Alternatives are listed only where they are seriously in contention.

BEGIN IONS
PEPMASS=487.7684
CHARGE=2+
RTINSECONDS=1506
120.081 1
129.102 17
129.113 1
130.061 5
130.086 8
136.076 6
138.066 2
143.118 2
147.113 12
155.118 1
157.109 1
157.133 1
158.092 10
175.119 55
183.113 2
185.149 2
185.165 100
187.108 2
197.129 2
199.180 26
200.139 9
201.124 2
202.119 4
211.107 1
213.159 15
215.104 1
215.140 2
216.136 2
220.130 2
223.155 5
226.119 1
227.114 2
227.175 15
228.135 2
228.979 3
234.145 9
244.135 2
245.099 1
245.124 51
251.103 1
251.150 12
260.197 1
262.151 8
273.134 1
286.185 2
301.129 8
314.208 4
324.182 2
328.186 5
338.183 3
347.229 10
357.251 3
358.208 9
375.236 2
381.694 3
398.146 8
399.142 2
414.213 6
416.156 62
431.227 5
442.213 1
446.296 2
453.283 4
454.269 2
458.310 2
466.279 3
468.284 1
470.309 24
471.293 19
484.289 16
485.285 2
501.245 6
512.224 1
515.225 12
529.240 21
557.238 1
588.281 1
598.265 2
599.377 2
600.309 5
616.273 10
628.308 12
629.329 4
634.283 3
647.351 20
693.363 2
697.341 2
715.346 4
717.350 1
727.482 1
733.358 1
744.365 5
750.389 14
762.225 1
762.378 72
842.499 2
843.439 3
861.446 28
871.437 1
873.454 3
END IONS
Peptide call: LVDYHLSK
P(correct): 99%
Next best: nothing close
Modified residues: none; Backbone bonds with an ion: 7 of 7; Neutral mass: 973.522 Da; Order taken from the database: none
Fragment matches: y1 = 147.113 | y2 = 234.145 | y3 = 347.229 | y4 = 484.289 | y5 = 647.351 | y5(2+) = 324.182 | y6 = 762.378 | y6(2+) = 381.694 | y7 = 861.446 | y7(2+) = 431.227 | b2 = 213.159 | b3 = 328.186 | b5 = 628.308 | y1-H2O = 129.102 | y1-NH3 = 130.086 | y2-H2O = 216.136 | y4-H2O = 466.279 | y6-H2O = 744.365 | y7-H2O = 843.439 | a2 = 185.165 | HLS internal = 338.183 | YHL internal = 414.213 | DYH internal = 416.156 | YHLS internal = 501.245 | VDYH internal = 515.225 | DYHL internal = 529.240 | imm(Y) = 136.076

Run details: Sample details: organism: Metallosphaera javensis; material: whole cells; treatment: none (host monoculture). Protease for the digest: trypsin. These are HCD spectra acquired on Orbitrap Exploris 480.